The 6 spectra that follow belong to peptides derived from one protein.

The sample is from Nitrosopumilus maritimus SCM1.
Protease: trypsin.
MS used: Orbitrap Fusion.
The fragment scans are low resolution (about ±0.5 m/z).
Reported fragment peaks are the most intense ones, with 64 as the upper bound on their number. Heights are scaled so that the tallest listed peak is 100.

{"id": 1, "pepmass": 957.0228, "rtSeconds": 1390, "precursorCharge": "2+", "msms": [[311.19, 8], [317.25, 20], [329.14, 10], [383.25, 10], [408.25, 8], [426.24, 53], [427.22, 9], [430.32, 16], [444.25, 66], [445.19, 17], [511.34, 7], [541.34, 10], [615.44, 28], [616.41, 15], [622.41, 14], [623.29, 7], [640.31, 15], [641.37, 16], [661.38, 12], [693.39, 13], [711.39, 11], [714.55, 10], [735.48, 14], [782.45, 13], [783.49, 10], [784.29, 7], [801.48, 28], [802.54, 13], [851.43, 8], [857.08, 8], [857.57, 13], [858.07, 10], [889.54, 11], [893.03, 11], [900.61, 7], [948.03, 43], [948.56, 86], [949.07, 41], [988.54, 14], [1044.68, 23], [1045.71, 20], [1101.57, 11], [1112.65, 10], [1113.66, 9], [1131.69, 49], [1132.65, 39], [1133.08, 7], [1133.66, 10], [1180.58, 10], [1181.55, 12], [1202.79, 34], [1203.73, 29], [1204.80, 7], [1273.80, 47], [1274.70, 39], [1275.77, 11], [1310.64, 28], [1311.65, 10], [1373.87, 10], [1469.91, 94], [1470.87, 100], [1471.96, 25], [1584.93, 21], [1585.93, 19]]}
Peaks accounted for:
317.25 → y3 +GLK
430.32 → y4 +I
615.44 → y6 +GQ
714.55 → y7 +V
801.48 → y8 +S
900.61 → y9 +V
1044.68 → y11 +GS
1131.69 → y12 +S
1202.79 → y13 +A
1273.80 → y14 +A
1469.91 → y16 +PV
735.48 → y16++
1584.93 → y17 +D
857.08 → y18++ +K
329.14 → b3 +EAK
444.25 → b4 +D
541.34 → b5 +P
640.31 → b6 +V
711.39 → b7 +A
782.45 → b8 +A
1112.65 → b12
311.19 → b3-H2O
426.24 → b4-H2O
622.41 → b6-H2O
693.39 → b7-H2O
851.43 → b9-H2O
1181.55 → b13-H2O
948.03 → precursor-H2O++
445.19 → b4 13C
616.41 → y6 13C
802.54 → y8 13C
1045.71 → y11 13C
1132.65 → y12 13C
1203.73 → y13 13C
1274.70 → y14 13C
1470.87 → y16 13C
1585.93 → y17 13C
ID: EAKDPVAASGSVSVGQIGLK
P(correct): 0.99

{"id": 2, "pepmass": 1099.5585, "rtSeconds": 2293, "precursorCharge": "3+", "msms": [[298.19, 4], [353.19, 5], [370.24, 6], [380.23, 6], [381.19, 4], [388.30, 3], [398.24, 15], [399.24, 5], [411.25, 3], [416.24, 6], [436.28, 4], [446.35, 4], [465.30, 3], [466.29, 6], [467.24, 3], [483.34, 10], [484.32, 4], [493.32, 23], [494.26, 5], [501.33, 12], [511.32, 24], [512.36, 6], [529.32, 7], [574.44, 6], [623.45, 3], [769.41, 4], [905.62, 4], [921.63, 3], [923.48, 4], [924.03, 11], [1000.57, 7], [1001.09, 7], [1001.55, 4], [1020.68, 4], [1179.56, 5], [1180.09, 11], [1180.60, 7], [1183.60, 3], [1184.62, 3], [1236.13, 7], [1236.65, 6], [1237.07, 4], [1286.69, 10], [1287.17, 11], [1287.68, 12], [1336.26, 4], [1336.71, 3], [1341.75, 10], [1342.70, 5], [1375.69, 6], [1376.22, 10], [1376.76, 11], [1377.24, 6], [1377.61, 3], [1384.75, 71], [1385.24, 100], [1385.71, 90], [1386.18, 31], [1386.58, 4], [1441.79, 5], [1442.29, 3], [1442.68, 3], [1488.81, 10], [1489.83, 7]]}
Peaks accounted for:
446.35 → y4
574.44 → y5 +K
905.62 → y8 +ESD
1020.68 → y9 +D
1183.60 → y10 +Y
1341.75 → y12 +GT
1488.81 → y13 +F
1000.57 → y19++
1179.56 → y22++ +TEQ
1236.13 → y23++ +I
1286.69 → y24++ +T
1336.26 → y25++ +V
1384.75 → y26++ +P
416.24 → b5
529.32 → b6 +I
398.24 → b5-H2O
921.63 → b10-H2O
501.33 → a6
399.24 → b5-H2O 13C
1184.62 → y10 13C
1342.70 → y12 13C
1489.83 → y13 13C
ID: LGTGSIPVTITEQGPNSGVFGTYDESDKSVLK
P(correct): 0.99

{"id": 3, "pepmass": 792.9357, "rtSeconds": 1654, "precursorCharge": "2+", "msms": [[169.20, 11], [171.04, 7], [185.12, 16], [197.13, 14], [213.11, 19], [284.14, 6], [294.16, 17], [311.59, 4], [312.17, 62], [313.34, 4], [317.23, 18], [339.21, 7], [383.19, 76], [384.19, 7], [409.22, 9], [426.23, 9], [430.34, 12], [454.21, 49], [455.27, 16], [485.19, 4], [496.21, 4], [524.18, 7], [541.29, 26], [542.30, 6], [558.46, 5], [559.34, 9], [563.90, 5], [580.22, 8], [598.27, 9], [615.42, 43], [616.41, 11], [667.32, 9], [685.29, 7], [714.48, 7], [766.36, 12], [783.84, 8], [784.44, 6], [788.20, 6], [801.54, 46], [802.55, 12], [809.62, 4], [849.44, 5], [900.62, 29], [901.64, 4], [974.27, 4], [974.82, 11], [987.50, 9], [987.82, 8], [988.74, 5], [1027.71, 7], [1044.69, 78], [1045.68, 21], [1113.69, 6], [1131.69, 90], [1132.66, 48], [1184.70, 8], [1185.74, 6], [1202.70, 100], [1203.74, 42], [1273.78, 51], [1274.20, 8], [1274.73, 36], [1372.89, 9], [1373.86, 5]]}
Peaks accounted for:
317.23 → y3 +GLK
430.34 → y4 +I
558.46 → y5 +Q
615.42 → y6 +G
714.48 → y7 +V
801.54 → y8 +S
900.62 → y9 +V
987.50 → y10 +S
1044.69 → y11 +G
1131.69 → y12 +S
1202.70 → y13 +A
1273.78 → y14 +A
1372.89 → y15 +V
213.11 → b2 +DP
312.17 → b3 +V
383.19 → b4 +A
454.21 → b5 +A
541.29 → b6 +S
598.27 → b7 +G
685.29 → b8 +S
1113.69 → y12-H2O
1184.70 → y13-H2O
294.16 → b3-H2O
580.22 → b7-H2O
667.32 → b8-H2O
766.36 → b9-H2O
185.12 → a2
284.14 → a3
426.23 → a5
384.19 → b4 13C
455.27 → b5 13C
542.30 → b6 13C
616.41 → y6 13C
802.55 → y8 13C
901.64 → y9 13C
1045.68 → y11 13C
1132.66 → y12 13C
1203.74 → y13 13C
1373.86 → y15 13C
ID: DPVAASGSVSVGQIGLK
P(correct): 0.99

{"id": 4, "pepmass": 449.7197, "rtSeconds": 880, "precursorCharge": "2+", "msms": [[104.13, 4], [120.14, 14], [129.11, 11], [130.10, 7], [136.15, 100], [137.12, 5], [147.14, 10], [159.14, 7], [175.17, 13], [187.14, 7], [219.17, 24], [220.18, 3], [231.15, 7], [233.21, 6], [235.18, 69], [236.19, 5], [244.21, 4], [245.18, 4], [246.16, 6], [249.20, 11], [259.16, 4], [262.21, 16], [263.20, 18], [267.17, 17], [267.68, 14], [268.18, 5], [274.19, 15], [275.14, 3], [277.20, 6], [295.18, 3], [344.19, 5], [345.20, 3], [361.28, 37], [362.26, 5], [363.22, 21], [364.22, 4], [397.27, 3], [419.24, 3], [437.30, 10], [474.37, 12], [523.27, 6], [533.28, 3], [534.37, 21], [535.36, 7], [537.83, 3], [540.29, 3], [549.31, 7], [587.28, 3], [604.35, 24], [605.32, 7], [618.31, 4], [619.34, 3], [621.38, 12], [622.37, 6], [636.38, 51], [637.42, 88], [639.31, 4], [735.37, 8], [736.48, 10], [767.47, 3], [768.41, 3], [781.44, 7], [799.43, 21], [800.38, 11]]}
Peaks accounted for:
147.14 → y1 +K
262.21 → y2 +D
363.22 → y3 +T
549.31 → y4 +W
636.38 → y5 +S
799.43 → y6 +Y
263.20 → b2 +VY
637.42 → b5 +SWT
129.11 → y1-H2O
244.21 → y2-H2O
618.31 → y5-H2O
781.44 → y6-H2O
235.18 → a2
136.15 → imm Y
159.14 → imm W
364.22 → y3 13C
800.38 → y6 13C
ID: VYSWTDK
P(correct): 0.99

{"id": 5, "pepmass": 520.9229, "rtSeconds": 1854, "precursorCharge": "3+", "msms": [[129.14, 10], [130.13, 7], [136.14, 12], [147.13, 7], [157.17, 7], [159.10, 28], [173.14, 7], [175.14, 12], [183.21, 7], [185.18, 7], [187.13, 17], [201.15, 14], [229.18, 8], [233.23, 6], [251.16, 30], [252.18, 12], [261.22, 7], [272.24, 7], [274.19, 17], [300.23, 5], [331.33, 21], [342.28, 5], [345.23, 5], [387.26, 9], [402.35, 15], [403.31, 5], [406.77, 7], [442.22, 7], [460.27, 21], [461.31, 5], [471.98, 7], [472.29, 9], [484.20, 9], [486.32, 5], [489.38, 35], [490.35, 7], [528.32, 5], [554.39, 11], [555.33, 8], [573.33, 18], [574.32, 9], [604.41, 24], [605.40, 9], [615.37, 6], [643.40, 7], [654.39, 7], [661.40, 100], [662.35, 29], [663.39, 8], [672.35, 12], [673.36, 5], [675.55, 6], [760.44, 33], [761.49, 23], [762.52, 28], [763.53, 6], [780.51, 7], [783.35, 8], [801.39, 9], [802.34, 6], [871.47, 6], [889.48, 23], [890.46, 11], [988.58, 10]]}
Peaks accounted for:
175.14 → y1 +R
331.33 → y3 +GV
402.35 → y4 +A
489.38 → y5 +S
604.41 → y6 +D
661.40 → y7 +G
760.44 → y8 +V
889.48 → y9 +E
988.58 → y10 +V
187.13 → b2 +DA
460.27 → b5 +SGE
573.33 → b6 +I
672.35 → b7 +V
801.39 → b8 +E
472.29 → y5-NH3
643.40 → y7-H2O
871.47 → y9-H2O
654.39 → b7-H2O
159.10 → a2
274.19 → b3 or y2
403.31 → y4 13C
461.31 → b5 13C
490.35 → y5 13C
574.32 → b6 13C
605.40 → y6 13C
662.35 → y7 13C
673.36 → b7 13C
802.34 → b8 13C
890.46 → y9 13C
ID: DASGEIVEVGDSAGVR
P(correct): 0.99

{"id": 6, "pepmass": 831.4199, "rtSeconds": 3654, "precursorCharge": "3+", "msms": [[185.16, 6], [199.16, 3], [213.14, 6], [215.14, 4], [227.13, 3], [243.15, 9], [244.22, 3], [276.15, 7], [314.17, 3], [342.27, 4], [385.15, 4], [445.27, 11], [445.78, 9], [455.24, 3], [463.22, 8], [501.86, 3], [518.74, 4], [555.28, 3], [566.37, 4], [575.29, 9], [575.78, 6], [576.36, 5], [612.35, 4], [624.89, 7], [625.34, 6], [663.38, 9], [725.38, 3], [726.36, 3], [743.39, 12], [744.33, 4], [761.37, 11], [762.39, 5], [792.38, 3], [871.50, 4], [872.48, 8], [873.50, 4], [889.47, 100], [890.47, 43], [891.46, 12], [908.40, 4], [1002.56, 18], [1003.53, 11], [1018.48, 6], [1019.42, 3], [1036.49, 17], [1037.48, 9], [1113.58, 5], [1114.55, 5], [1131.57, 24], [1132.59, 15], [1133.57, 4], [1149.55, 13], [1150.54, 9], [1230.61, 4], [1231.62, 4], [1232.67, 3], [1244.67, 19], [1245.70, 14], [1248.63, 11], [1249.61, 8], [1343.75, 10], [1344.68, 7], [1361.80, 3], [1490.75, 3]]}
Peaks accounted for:
463.22 → y4
663.38 → y6 +SL
792.38 → y7 +E
889.47 → y8 +P
1002.56 → y9 +I
501.86 → y9++
1244.67 → y11 +IE
1343.75 → y12 +V
761.37 → b8
908.40 → b9 +F
1036.49 → b10 +Q
1149.55 → b11 +I
575.29 → b11++
1248.63 → b12 +V
624.89 → b12++
1361.80 → b13 +I
1490.75 → b14 +E
871.50 → y8-H2O
872.48 → y8-NH3
1113.58 → y10-H2O
213.14 → b2-H2O
385.15 → b4-H2O
743.39 → b8-H2O
1018.48 → b10-H2O
1230.61 → b12-H2O
445.27 → y4-H2O or y8++
744.33 → b8-H2O 13C
762.39 → b8 13C
873.50 → y8-NH3 13C
890.47 → y8 13C
1003.53 → y9 13C
1037.48 → b10 13C
1150.54 → b11 13C
1245.70 → y11 13C
1249.61 → b12 13C
ID: ETGDSTGIFQIVIEIPESLSNDK
P(correct): 0.99

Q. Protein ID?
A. Uncharacterized protein (Nmar_1547, A9A4Y9).